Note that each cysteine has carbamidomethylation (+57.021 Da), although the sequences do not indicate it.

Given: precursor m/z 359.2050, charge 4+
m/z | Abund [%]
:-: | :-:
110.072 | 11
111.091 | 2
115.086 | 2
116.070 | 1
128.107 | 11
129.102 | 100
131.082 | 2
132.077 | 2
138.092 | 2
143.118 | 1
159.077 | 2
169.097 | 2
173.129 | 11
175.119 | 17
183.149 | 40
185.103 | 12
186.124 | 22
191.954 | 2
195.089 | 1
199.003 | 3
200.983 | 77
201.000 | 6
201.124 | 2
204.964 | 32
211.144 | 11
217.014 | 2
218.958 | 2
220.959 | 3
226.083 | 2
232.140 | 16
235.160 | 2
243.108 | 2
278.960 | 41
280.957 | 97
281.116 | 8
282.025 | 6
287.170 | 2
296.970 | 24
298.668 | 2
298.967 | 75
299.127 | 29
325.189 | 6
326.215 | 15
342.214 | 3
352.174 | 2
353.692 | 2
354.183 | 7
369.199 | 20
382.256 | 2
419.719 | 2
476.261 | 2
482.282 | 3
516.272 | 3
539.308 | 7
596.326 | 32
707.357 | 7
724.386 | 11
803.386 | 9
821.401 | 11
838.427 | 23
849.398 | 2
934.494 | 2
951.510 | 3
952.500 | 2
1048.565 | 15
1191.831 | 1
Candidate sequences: {"VTGKPINQGGIHGR": "99%"}
Modified residues: none
Formula: C61H104N22O18
Precursor error: +0.7 ppm
Bonds covered: 11 of 13
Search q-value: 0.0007
Measured neutral mass: 1432.791 Da
Annotated peaks:
mz,ion
110.072,imm. H
173.129,a2
175.119,y1
185.103,y3^2
201.124,b2
232.140,y2
243.108,internal QGG
287.170,internal TGK
298.668,y6^2
325.189,internal PIN
352.174,y3-17
354.183,y7-17^2
369.199,y3
419.719,y8^2
476.261,y9^2
482.282,y4
516.272,y10-17^2
539.308,y5
596.326,y6
707.357,y7-17
724.386,y7
821.401,y8-17
838.427,y8
951.510,y9
1048.565,y10

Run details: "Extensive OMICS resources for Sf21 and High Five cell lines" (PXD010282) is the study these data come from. Species in the dataset: Spodoptera frugiperda and Trichoplusia ni. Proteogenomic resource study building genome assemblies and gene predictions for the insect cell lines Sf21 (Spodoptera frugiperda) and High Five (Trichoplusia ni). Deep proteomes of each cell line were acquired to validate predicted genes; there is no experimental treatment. Conditions of this sample: strain: Sf21; material: cells; extract: tryptic peptides, high pH reversed-phase prefractionated; method: MaxQuant Andromeda peak list, HCD FTMS. Proteolysis was carried out with trypsin. Processing: isotope clusters collapsed and converted to charge 1; other peaks left as measured.